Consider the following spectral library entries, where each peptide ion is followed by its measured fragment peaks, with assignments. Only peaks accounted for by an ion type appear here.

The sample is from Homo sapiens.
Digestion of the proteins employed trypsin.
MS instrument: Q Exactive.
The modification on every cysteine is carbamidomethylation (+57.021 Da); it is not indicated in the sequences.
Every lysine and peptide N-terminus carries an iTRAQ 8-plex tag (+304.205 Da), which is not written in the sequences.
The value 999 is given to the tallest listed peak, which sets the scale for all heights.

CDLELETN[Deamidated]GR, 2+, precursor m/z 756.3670
232.141:999 <y2>
580.267:233 <b2>
305.209:174 <tag ion>
175.119:166 <y1>
822.393:125 <b4>
448.216:115 <y4>
158.092:110 <y1-17>
347.166:85 <y3>
215.115:82 <y2-17>
932.462:80 <y8>
690.339:65 <y6>
693.348:62 <b3>
Estimated confidence: confident

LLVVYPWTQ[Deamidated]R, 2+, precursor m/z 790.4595
418.293:999 <b1>
175.119:478 <y1>
531.377:400 <b2>
159.091:399 <imm. W>
1162.632:368 <y9>
630.446:277 <b3>
1049.543:268 <y8>
950.476:227 <y7>
136.076:227 <imm. Y>
688.342:203 <y5>
390.297:194 <a1>
729.518:164 <b4>
671.315:143 <y5-17>
851.410:142 <y6>
284.139:101 <int(PW)>
Estimated confidence: probable